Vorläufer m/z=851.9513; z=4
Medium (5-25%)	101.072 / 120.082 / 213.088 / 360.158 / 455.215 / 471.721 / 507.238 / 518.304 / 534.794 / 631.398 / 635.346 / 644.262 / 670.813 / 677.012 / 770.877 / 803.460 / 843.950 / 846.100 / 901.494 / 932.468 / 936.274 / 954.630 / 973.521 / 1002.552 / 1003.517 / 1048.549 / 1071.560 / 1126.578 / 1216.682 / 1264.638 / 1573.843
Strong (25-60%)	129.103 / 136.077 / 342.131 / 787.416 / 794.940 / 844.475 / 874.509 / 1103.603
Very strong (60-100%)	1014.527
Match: GKGLFMPIEYQLPDELPDDEYPLLLGTGRK
Confidence in the match: 0.90
Other possibilities: none
PTMs: none | Formula: C156H242N36O47S | Precursor error: +11.4 ppm | Bond coverage: 8 of 29 | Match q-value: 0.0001 | Taxon: Acididesulfobacillus acetoxydans
Ions assigned: y5 (518.304), y6 +L (631.398), y14 (1573.843), y14++ (787.416), y15++ +L (843.950), y18++ +PDE (1014.527), b8 (844.475), b9 +E (973.521), b11 +YQ (1264.638), y1-H2O (129.103), y20-NH3++ (1126.578), internal-PD (213.088), internal-PDE (342.131), internal-LPDE (455.215), imm Q (101.072), imm F (120.082), imm Y (136.077)
Likely co-fragmented peptide: QNGDASAVQAAQQALTQAQAALTTAK, charge 3, m/z 852.78; its peaks: b7 (644.262), y8 (803.460), y10 (1002.552), y11 (1103.603)

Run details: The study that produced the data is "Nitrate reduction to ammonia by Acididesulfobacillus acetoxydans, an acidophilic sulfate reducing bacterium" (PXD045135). Biological source: Acididesulfobacillus acetoxydans. Conditions of this sample: strain: DSM 29876; material: cells; medium: anoxic basal medium with glycerol and yeast extract; time: mid-exponential phase; treatment: sulfate as electron acceptor (20 mM sulfate). enzyme=trypsin. Spectra were recorded on Orbitrap Exploris 480 using HCD fragmentation.